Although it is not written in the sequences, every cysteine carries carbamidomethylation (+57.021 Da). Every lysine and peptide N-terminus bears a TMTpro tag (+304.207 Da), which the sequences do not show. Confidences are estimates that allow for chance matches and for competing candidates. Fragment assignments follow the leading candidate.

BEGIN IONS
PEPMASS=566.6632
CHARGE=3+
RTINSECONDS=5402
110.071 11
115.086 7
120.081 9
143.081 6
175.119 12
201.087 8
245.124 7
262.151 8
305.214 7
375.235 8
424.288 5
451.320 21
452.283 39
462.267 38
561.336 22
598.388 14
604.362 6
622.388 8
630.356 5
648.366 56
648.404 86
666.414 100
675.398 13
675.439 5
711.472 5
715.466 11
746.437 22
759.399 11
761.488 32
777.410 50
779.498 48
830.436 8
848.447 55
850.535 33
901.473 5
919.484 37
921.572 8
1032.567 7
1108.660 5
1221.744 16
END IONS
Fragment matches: [(175.119, "y1"), (262.151, "y2"), (375.235, "y3"), (462.267, "y4"), (561.336, "y5"), (648.366, "y6"), (777.410, "y7"), (848.447, "y8"), (919.484, "y9"), (1032.567, "y10"), (452.283, "b1"), (666.414, "b3"), (779.498, "b4"), (850.535, "b5"), (921.572, "b6"), (245.124, "y2-NH3"), (630.356, "y6-H2O"), (759.399, "y7-H2O"), (830.436, "y8-H2O"), (901.473, "y9-H2O"), (648.404, "b3-H2O"), (761.488, "b4-H2O"), (424.288, "a1"), (115.086, "internal-AA-CO"), (143.081, "internal-AA"), (201.087, "internal-AE"), (120.081, "imm F"), (305.214, "tag ion")]
Candidate sequences: {"FITLAAESVSLSR": 0.99}
Elemental formula: C70[13C]7H129N17[15N]2O23; Calculated mass: 1696.9684 Da; Mass error: -0.4 ppm; Explained intensity: 84%; Backbone bonds with an ion: 11 of 12; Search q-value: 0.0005; Residues whose order the peaks leave open: I2-T3

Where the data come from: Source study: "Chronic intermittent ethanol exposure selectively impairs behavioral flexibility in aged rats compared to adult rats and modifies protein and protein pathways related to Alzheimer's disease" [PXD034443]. Organism of origin: Rattus norvegicus. Experimental condition: material: hippocampus; time: aged (70 weeks old at start); tmt mix: ethanol gavage and water gavage rats; fraction: 5. Protease used: trypsin. Instrument used: Q Exactive HF.